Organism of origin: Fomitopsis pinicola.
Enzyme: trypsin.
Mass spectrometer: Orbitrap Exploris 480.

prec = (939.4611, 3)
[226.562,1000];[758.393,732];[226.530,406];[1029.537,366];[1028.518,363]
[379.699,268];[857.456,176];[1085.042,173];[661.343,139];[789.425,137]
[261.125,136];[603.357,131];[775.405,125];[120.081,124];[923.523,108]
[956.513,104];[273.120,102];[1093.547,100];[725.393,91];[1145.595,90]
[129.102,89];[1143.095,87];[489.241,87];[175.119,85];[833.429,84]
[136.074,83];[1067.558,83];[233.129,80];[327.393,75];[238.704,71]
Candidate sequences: {"SANPYVEPFFDSGFLNNKADFAPIR": "90%"}
PTMs: none | Precursor mass error: +0.3 ppm | Matched intensity: 22%
Marked peaks: 175.119 -> y1+, 603.357 -> y5+, 789.425 -> y7+, 1145.595 -> y10+, 775.405 -> y14++, 1028.518 -> y18++, 273.120 -> b3+, 120.081 -> imm F, 136.074 -> imm Y